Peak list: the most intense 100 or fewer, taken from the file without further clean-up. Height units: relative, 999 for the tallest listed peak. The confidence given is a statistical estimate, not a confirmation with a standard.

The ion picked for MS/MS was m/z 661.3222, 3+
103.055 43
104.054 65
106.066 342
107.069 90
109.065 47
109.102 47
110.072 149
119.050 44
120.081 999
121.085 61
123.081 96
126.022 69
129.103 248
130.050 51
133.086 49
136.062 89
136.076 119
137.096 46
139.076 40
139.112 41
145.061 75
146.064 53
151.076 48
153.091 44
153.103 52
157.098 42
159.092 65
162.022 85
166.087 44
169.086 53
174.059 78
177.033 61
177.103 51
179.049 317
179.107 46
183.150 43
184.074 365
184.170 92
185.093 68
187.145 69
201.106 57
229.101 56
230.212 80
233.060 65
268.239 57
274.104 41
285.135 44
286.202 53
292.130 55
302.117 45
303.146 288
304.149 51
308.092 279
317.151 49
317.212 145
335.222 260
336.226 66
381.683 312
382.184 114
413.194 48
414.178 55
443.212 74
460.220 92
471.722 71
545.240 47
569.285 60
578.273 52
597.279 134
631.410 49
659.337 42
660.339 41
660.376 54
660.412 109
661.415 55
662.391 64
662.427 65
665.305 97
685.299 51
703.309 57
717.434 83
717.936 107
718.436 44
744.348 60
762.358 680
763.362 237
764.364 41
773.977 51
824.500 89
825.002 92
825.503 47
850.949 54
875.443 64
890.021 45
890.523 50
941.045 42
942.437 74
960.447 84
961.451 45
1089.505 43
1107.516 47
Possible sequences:
1. [Acetyl]-MQKDASLSGFLPSFQHF - 99%
Formula: C91H132N22O26S; Monoisotopic mass: 1980.9404 Da; Backbone bonds with an ion: 11 of 16; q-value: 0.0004; From protein: Cystathionine gamma-lyase (Cth, Q8VCN5); Order taken from the database: K3-D4, A5-S6, L7-G9, F14-Q15
Marked peaks: 104.05 = Imm-M, 110.07 = Imm-H, 120.08 = Imm-F, 121.09 = Imm-F+i, 166.09 = y1, 174.06 = b1, 274.10 = internal-DAS, 285.14 = y2-H2O, 292.13 = internal-SGF, 302.12 = b2, 303.15 = y2, 304.15 = y2+i, 381.68 = y6²⁺, 382.18 = y6²⁺+i, 413.19 = y3-H2O, 414.18 = y3-NH3, 443.21 = b8-H2O²⁺, 460.22 = internal-PSFQ, 471.72 = b9-H2O²⁺, 545.24 = b4, 578.27 = y4, 597.28 = internal-PSFQH, 659.34 = b12²⁺, 665.31 = y5, 685.30 = b6-H2O, 703.31 = b6, 744.35 = y6-H2O, 762.36 = y6, 763.36 = y6+i, 764.36 = y6+2i, 875.44 = y7, 942.44 = b9-H2O, 960.45 = b9, 961.45 = b9+i, 1089.51 = b10-H2O, 1107.52 = b10

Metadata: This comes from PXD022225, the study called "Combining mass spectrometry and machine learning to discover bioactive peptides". Sample from Mus musculus. Peptides analyzed as is, no protease digest. Fragmentation used: HCD.